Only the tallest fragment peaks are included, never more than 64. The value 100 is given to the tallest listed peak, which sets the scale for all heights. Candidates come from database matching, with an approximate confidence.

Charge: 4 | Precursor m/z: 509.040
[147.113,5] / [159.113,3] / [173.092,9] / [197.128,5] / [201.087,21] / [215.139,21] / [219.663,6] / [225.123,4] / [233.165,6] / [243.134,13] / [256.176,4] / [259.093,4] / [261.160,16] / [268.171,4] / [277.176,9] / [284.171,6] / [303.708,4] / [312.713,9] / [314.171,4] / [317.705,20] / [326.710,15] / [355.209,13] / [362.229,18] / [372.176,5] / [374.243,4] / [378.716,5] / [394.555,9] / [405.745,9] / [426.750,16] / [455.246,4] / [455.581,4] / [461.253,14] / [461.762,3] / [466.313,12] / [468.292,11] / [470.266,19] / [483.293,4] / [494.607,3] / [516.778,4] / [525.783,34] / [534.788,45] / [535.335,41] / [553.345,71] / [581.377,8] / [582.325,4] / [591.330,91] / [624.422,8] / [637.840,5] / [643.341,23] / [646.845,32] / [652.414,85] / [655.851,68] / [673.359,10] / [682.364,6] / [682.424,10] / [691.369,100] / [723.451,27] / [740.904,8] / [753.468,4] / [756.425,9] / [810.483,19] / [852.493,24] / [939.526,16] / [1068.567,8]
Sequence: VRPISVAELEEGATLIAHK
Confidence: confident, 99%
PTMs: none
Molecular formula: C90H153N25O28
Calculated mass: 2032.1317 Da
Share of listed intensity explained: 89%
Backbone bonds with an ion: 16 of 18
Measured neutral mass: 2032.131 Da
Stretches of unproven order: V1-R2, P3-I4
Fragment assignments: y1 147.113, internal AT 173.092, internal TL-H2O 197.128, internal AE 201.087, internal TL 215.139, internal EL-H2O 225.123, internal EL 243.134, b2 256.176, internal EE 259.093, b5-H2O^2 268.171, b5^2 277.176, y2 284.171, internal AEL 314.171, b6-H2O^2 317.705, b6^2 326.710, y3 355.209, b7^2 362.229, internal ELE 372.176, y11^3 394.555, y8^2 405.745, b8^2 426.750, y13^3 461.253, b4 466.313, y4 468.292, y9^2 470.266, b9^2 483.293, y10-H2O^2 525.783, y10^2 534.788, b5-H2O 535.335, b5 553.345, y5 581.377, y11-H2O^2 582.325, y11^2 591.330, a6 624.422, y12-H2O^2 646.845, b6 652.414, y12^2 655.851, y13-H2O^2 682.364, y6 682.424, y13^2 691.369, b7 723.451, y14^2 740.904, y7 753.468, y8 810.483, b8 852.493, y9 939.526, y10 1068.567

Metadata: The sample: run type: standard. Fragmentation | HCD. The sample consists of synthetic peptides.